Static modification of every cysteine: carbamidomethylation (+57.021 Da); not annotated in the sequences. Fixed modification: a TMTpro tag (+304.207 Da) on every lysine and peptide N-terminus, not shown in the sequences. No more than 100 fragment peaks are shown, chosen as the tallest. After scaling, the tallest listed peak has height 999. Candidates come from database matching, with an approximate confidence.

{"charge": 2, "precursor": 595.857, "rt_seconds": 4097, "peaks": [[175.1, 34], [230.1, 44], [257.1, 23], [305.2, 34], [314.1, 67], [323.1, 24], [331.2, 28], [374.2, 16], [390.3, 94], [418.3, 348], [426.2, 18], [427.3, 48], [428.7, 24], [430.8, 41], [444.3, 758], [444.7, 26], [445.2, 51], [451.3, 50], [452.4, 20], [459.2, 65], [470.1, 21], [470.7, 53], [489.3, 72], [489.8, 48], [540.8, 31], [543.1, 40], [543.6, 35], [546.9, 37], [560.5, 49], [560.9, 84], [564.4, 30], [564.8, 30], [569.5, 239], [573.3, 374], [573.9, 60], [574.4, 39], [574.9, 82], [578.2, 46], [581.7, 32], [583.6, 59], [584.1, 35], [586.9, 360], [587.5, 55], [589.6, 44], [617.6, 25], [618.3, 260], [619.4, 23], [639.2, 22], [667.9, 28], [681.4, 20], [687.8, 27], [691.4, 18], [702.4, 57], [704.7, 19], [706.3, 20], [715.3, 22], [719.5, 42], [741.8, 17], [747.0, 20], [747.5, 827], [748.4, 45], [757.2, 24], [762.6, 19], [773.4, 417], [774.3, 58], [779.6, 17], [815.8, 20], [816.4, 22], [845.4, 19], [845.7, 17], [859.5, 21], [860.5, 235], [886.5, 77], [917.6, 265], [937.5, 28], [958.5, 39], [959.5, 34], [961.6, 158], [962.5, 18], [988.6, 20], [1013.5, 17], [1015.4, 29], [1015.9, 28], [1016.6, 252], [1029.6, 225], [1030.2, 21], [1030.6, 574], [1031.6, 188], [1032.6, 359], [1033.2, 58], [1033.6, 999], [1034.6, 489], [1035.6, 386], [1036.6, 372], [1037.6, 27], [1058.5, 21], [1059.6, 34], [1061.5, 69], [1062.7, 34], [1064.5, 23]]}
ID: IAEELGVR, 0.99
Matched intensity: 42%
Cleavages seen: 7 of 7
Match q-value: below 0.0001
Precursor neutral mass: 1189.699 Da
Residues whose order the peaks leave open: none
Peak annotations:
175.1: y1
257.1: y2-NH3
331.2: y3
390.3: a1
418.3: b1
427.3: y4-NH3
444.3: y4
489.3: b2
573.3: y5
586.9: precursor-H2O 2+
618.3: b3
619.4: b3 isotope
702.4: y6
747.5: b4
748.4: b4 isotope
773.4: y7
774.3: y7 isotope
860.5: b5
917.6: b6
1016.6: b7

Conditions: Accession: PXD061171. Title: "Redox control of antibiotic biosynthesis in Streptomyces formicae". The sample originates from Streptomyces formicae. Sample conditions: material: whole-cell biomass; medium: SFM agar; time: 5 days growth. The protease here was trypsin. Recorded with CID fragmentation (instrument: Orbitrap Eclipse). The fragment scans are low resolution (about ±0.5 m/z).